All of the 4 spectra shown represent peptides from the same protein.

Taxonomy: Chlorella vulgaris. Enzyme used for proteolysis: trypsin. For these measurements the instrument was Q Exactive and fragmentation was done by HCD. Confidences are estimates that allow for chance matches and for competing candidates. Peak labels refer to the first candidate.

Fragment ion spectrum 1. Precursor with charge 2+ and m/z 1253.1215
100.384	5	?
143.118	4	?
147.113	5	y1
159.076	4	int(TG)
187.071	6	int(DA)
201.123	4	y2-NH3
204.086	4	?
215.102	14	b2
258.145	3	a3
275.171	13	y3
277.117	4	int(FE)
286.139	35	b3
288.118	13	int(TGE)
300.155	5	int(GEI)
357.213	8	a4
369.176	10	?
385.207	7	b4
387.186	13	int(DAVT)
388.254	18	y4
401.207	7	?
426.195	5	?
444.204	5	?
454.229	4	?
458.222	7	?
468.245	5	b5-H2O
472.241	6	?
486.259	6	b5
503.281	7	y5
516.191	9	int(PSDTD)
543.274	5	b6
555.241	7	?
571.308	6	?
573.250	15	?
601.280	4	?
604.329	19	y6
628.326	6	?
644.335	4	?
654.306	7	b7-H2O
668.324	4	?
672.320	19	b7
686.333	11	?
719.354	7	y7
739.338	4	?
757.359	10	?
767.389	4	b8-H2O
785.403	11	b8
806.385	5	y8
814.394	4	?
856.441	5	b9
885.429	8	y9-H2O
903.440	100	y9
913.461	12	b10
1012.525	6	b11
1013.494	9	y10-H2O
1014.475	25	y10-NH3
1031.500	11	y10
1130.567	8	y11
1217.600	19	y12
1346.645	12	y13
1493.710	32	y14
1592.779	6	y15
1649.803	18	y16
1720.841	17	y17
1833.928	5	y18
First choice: VDAVTGEIAGVFESVQPSDTDLGAK
Confidence: almost certain

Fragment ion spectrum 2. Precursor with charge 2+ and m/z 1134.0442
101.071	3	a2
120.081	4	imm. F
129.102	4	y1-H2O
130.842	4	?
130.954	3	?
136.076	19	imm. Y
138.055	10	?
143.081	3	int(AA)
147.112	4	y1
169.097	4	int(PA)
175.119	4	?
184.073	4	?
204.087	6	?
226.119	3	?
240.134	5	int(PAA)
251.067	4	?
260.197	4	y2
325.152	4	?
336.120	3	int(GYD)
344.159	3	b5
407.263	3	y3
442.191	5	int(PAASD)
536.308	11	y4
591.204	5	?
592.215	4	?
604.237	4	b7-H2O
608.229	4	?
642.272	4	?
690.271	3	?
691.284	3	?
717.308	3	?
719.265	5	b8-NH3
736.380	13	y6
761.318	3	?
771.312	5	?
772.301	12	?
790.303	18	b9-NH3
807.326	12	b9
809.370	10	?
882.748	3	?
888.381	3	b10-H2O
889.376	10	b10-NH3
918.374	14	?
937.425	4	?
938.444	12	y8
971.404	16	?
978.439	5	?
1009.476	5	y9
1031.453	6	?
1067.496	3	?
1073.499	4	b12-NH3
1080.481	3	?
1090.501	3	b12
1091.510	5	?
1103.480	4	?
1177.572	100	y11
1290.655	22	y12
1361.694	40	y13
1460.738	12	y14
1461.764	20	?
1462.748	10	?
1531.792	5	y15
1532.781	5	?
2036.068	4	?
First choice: GAASGYDNAVALPAASDAEEFLK
Confidence: almost certain

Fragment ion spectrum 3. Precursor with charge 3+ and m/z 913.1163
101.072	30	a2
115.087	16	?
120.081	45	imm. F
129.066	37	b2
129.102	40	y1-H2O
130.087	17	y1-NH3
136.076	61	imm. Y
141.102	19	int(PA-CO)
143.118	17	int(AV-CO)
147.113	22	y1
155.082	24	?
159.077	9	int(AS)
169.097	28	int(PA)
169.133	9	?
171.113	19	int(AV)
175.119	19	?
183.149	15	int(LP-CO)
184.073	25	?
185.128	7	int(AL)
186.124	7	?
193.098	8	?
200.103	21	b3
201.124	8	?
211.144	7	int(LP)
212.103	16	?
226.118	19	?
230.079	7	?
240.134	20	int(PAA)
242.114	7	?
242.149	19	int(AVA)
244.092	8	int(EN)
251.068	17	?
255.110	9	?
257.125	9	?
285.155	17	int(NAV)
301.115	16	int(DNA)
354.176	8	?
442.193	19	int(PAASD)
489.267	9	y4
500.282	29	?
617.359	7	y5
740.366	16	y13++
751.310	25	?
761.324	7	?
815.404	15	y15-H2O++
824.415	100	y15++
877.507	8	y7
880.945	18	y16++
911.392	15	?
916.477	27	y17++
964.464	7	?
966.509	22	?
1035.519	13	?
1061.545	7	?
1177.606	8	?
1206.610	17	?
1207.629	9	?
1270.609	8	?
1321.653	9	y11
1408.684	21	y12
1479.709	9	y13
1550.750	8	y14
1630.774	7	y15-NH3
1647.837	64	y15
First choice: GAASGYDNAVALPAASDAEEFLKENVK
Confidence: almost certain

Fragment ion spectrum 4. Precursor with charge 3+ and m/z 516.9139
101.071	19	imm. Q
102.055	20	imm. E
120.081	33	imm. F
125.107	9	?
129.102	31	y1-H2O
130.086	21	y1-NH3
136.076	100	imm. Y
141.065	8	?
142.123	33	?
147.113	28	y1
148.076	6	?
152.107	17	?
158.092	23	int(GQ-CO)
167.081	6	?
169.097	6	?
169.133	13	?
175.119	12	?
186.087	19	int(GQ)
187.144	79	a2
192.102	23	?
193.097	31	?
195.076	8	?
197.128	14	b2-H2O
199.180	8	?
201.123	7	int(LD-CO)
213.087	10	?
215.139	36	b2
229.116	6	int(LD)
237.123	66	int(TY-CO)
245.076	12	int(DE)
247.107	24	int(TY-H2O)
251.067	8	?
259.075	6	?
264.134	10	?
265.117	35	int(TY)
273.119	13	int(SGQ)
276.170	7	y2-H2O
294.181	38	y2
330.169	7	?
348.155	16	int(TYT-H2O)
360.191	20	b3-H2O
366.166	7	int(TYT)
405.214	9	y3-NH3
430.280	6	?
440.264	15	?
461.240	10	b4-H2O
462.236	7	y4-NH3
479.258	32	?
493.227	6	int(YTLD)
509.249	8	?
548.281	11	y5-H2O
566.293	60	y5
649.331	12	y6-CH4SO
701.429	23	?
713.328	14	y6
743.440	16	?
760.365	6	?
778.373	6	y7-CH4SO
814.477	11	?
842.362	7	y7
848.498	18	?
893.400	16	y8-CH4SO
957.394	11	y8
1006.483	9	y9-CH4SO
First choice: LTYTLDEM[Oxidation]SGQFK
Confidence: almost certain

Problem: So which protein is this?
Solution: 33kDa oxygen evolving protein of photosystem II (D9Q98_002581, A0A9D4TTL9).

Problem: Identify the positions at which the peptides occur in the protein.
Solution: LTYTLDEMSGQFK (134-146), GAASGYDNAVALPAASDAEEFLK (215-237), GAASGYDNAVALPAASDAEEFLKENVK (215-241), VDAVTGEIAGVFESVQPSDTDLGAK (257-281).

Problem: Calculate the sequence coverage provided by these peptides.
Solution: A total of 65 of 297 residues (22%).